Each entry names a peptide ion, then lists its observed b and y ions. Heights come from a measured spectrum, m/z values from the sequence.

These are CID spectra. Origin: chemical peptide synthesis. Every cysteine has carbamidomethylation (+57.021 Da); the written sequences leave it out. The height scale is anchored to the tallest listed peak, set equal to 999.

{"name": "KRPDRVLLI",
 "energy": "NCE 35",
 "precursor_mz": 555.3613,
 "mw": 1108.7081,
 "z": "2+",
 "ions": [[245.19, 70, "y2"], [285.20, 260, "b2"], [327.20, 110, "b5 2+"], [376.73, 60, "b6 2+"], [382.26, 10, "b3"], [433.27, 290, "b7 2+"], [457.34, 20, "y4"], [489.81, 679, "b8 2+"], [491.31, 430, "y8 2+"], [497.28, 420, "b4"], [613.44, 549, "y5"], [653.38, 20, "b5"], [728.47, 20, "y6"], [825.52, 999, "y7"]]}

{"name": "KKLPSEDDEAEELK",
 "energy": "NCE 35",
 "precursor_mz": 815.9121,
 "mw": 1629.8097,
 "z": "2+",
 "ions": [[257.20, 30, "b2"], [260.20, 30, "y2"], [370.28, 150, "b3"], [389.24, 20, "y3"], [467.33, 10, "b4"], [518.28, 20, "y4"], [539.23, 20, "y9 2+"], [557.27, 20, "b10 2+"], [589.32, 60, "y5"], [621.80, 20, "b11 2+"], [631.28, 120, "y11 2+"], [683.41, 30, "b6"], [686.32, 80, "b12 2+"], [687.82, 190, "y12 2+"], [718.36, 120, "y6"], [742.86, 240, "b13 2+"], [751.86, 480, "y13 2+"], [798.44, 210, "b7"], [833.39, 110, "y7"], [913.46, 110, "b8"], [948.42, 70, "y8"], [1042.51, 50, "b9"], [1077.46, 30, "y9"], [1113.54, 30, "b10"], [1164.49, 60, "y10"], [1242.58, 70, "b11"], [1261.54, 999, "y11"], [1371.63, 140, "b12"], [1374.63, 290, "y12"], [1484.71, 70, "b13"], [1502.72, 20, "y13"]]}

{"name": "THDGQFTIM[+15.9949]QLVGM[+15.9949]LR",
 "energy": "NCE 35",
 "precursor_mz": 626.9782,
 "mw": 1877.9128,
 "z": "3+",
 "ions": [[288.20, 70, "y2"], [296.17, 20, "y5 2+"], [352.71, 10, "y6 2+"], [394.17, 10, "b7 2+"], [416.74, 30, "y7 2+"], [435.24, 80, "y3"], [450.71, 20, "b8 2+"], [490.26, 320, "y8 2+"], [492.26, 839, "y4"], [524.23, 100, "b9 2+"], [539.22, 50, "b5"], [546.80, 60, "y9 2+"], [588.26, 210, "b10 2+"], [591.33, 999, "y5"], [597.32, 60, "y10 2+"], [644.80, 609, "b11 2+"], [670.86, 40, "y11 2+"], [686.29, 200, "b6"], [694.34, 539, "b12 2+"], [704.41, 170, "y6"], [722.85, 80, "b13 2+"], [787.34, 130, "b7"], [796.37, 120, "b14 2+"], [820.91, 30, "y14 2+"], [832.47, 150, "y7"], [852.91, 140, "b15 2+"], [900.42, 160, "b8"], [979.51, 110, "y8"], [1047.46, 40, "b9"], [1175.52, 10, "b10"]]}

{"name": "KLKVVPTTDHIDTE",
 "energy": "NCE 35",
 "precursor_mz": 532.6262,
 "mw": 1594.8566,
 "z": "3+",
 "ions": [[242.19, 53, "b2"], [249.11, 171, "y2"], [284.71, 66, "b5 2+"], [333.24, 66, "b6 2+"], [364.14, 39, "y3"], [370.28, 39, "b3"], [383.76, 118, "b7 2+"], [415.68, 39, "y7 2+"], [434.29, 53, "b8 2+"], [466.20, 79, "y8 2+"], [469.35, 92, "b4"], [477.22, 26, "y4"], [491.80, 66, "b9 2+"], [514.73, 657, "y9 2+"], [560.33, 105, "b10 2+"], [564.26, 26, "y10 2+"], [568.42, 250, "b5"], [614.28, 53, "y5"], [616.87, 131, "b11 2+"], [665.47, 289, "b6"], [674.39, 697, "b12 2+"], [677.85, 145, "y12 2+"], [724.91, 999, "b13 2+"], [729.30, 39, "y6"], [734.39, 381, "y13 2+"], [766.52, 26, "b7"], [830.35, 79, "y7"], [931.40, 39, "y8"], [1028.45, 39, "y9"]]}

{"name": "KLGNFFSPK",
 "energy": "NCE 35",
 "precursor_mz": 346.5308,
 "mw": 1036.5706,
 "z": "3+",
 "ions": [[147.11, 40, "y1"], [239.64, 40, "y4 2+"], [242.19, 20, "b2"], [280.66, 30, "b5 2+"], [313.17, 30, "y5 2+"], [331.20, 490, "y3"], [354.20, 150, "b6 2+"], [397.71, 20, "b7 2+"], [398.70, 290, "y7 2+"], [413.25, 90, "b4"], [446.24, 999, "b8 2+"], [455.25, 50, "y8 2+"], [478.27, 140, "y4"], [560.32, 70, "b5"]]}

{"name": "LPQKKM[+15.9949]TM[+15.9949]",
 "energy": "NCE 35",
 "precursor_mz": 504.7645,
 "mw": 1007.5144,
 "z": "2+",
 "ions": [[166.05, 82, "y1"], [211.14, 35, "b2"], [267.10, 35, "y2"], [339.20, 24, "b3"], [399.70, 94, "y6 2+"], [414.14, 47, "y3"], [422.24, 106, "b7 2+"], [448.22, 999, "y7 2+"], [467.30, 59, "b4"], [542.23, 82, "y4"], [595.39, 71, "b5"], [670.33, 129, "y5"], [742.43, 24, "b6"], [798.38, 94, "y6"], [843.48, 35, "b7"], [895.44, 12, "y7"]]}

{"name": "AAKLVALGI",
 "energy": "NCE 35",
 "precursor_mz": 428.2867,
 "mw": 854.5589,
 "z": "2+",
 "ions": [[132.10, 80, "y1"], [143.08, 180, "b2"], [189.12, 500, "y2"], [242.17, 10, "b5 2+"], [271.18, 40, "b3"], [302.21, 220, "y3"], [334.23, 20, "b7 2+"], [357.25, 30, "y7 2+"], [362.74, 130, "b8 2+"], [373.24, 879, "y4"], [384.26, 160, "b4"], [392.77, 30, "y8 2+"], [472.31, 100, "y5"], [483.33, 959, "b5"], [554.37, 320, "b6"], [585.40, 100, "y6"], [667.45, 999, "b7"], [713.49, 260, "y7"], [724.47, 380, "b8"]]}

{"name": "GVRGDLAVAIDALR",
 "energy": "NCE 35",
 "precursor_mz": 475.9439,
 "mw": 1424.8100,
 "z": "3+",
 "ions": [[157.10, 100, "b2"], [175.12, 125, "y1"], [185.61, 50, "b4 2+"], [288.20, 75, "y2"], [294.18, 125, "y5 2+"], [329.70, 200, "y6 2+"], [335.19, 75, "b7 2+"], [359.24, 300, "y3"], [379.23, 225, "y7 2+"], [384.72, 325, "b8 2+"], [414.75, 75, "y8 2+"], [420.24, 600, "b9 2+"], [528.81, 50, "y10 2+"], [534.30, 250, "b11 2+"], [557.32, 75, "y11 2+"], [569.81, 150, "b12 2+"], [587.35, 474, "y5"], [598.33, 25, "b6"], [626.36, 100, "b13 2+"], [635.37, 999, "y12 2+"], [658.39, 425, "y6"], [669.37, 250, "b7"], [757.46, 25, "y7"], [768.44, 175, "b8"], [839.47, 150, "b9"]]}

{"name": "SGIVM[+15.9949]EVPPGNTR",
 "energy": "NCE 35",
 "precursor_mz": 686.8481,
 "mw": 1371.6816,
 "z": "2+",
 "ions": [[357.21, 10, "b4"], [504.25, 20, "b5"], [508.75, 20, "y9 2+"], [544.28, 40, "y5"], [558.28, 60, "y10 2+"], [614.82, 40, "y11 2+"], [633.29, 70, "b6"], [641.34, 999, "y6"], [732.36, 569, "b7"], [740.40, 60, "y7"], [829.41, 40, "b8"], [869.45, 50, "y8"], [1016.48, 70, "y9"], [1097.53, 10, "b11"]]}

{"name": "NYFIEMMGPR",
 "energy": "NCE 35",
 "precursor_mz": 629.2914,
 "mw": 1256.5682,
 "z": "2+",
 "ions": [[272.17, 120, "y2"], [278.11, 240, "b2"], [296.14, 10, "y5 2+"], [329.19, 430, "y3"], [360.66, 30, "y6 2+"], [417.20, 20, "y7 2+"], [425.18, 539, "b3"], [460.23, 180, "y4"], [490.74, 50, "y8 2+"], [538.27, 280, "b4"], [572.27, 250, "y9 2+"], [591.27, 310, "y5"], [667.31, 100, "b5"], [720.32, 589, "y6"], [798.35, 130, "b6"], [833.40, 699, "y7"], [929.39, 260, "b7"], [980.47, 999, "y8"], [986.41, 110, "b8"], [1083.46, 30, "b9"]]}

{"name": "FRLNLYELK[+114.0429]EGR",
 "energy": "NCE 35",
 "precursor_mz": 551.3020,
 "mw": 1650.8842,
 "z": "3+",
 "ions": [[175.12, 30, "y1"], [232.14, 320, "y2"], [302.16, 130, "y4 2+"], [304.18, 40, "b2"], [322.70, 50, "b5 2+"], [358.71, 529, "y5 2+"], [361.18, 849, "y3"], [404.23, 110, "b6 2+"], [417.26, 30, "b3"], [423.23, 100, "y6 2+"], [468.75, 250, "b7 2+"], [504.76, 170, "y7 2+"], [525.29, 90, "b8 2+"], [531.30, 140, "b4"], [561.30, 30, "y8 2+"], [603.32, 999, "y4"], [618.32, 20, "y9 2+"], [644.39, 659, "b5"], [646.36, 320, "b9 2+"], [674.86, 20, "y10 2+"], [710.88, 280, "b10 2+"], [716.40, 589, "y5"], [739.39, 90, "b11 2+"], [752.92, 10, "y11 2+"], [807.45, 430, "b6"], [845.45, 470, "y6"], [936.49, 579, "b7"], [1008.51, 40, "y7"], [1049.58, 230, "b8"]]}